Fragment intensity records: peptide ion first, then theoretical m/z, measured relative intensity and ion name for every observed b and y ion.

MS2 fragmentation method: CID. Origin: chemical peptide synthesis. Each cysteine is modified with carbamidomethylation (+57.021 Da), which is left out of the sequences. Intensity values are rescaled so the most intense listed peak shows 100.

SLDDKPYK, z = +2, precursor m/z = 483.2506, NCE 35
201.1234	12	b2
316.1503	2	b3
383.1925	100	y6^2
407.2289	4	y3
431.1772	3	b4
439.7346	3	y7^2
535.3239	5	y4
650.3508	4	y5
765.3777	31	y6
819.3883	2	b7

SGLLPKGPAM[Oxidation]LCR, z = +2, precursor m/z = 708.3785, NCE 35
258.1448	19	b3
371.2289	5	b4
474.7413	11	y8^2
523.2677	100	y9^2
579.8098	16	y10^2
596.3766	3	b6
636.3517	3	y11^2
653.3981	11	b7
763.3589	16	y6
820.3804	51	y7
821.4880	22	b9
948.4753	8	y8
1045.5281	84	y9

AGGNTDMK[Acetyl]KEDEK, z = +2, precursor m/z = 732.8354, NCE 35
276.1554	24	y2
300.1302	4	b4
391.1823	8	y3
401.1779	2	b5
475.2366	2	y7^2
516.2049	8	b6
520.2249	12	y4
583.2739	5	y9^2
595.2614	3	b11^2
640.2953	8	y10^2
647.2454	5	b7
648.3199	22	y5
659.7827	7	b12^2
668.8061	18	y11^2
697.3168	14	y12^2
817.3509	7	b8
818.4254	18	y6
945.4459	5	b9
949.4659	36	y7
1064.4928	15	y8
1074.4884	11	b10
1165.5405	8	y9
1189.5154	100	b11
1318.5580	17	b12
1336.6050	5	y11

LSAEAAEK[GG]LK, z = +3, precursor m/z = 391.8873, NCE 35
130.6021	1	y2^2
147.1128	9	y1
201.1234	30	b2
251.6710	4	y3^2
260.1969	24	y2
272.1605	12	b3
316.1923	9	y4^2
351.7109	9	y5^2
401.2031	6	b4
451.7507	6	y7^2
457.7325	7	b8^2
472.2402	22	b5
487.2693	100	y8^2
502.3347	36	y3
514.2745	4	b9^2
530.7853	85	y9^2
543.2773	11	b6
631.3774	29	y4
672.3199	4	b7
702.4145	6	y5
773.4516	8	y6
914.4578	2	b8

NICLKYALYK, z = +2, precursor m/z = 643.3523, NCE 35
228.1343	10	b2
310.1761	29	y2
388.1649	24	b3
423.2602	12	y3
432.2258	1	b7^2
488.7679	2	b8^2
494.2973	13	y4
501.2490	11	b4
529.7888	100	y8^2
570.2995	3	b9^2
586.3308	34	y9^2
629.3439	8	b5
657.3607	35	y5
785.4556	32	y6
792.4073	7	b6
863.4444	14	b7
898.5397	33	y7
976.5284	38	b8
1058.5703	86	y8
1139.5918	21	b9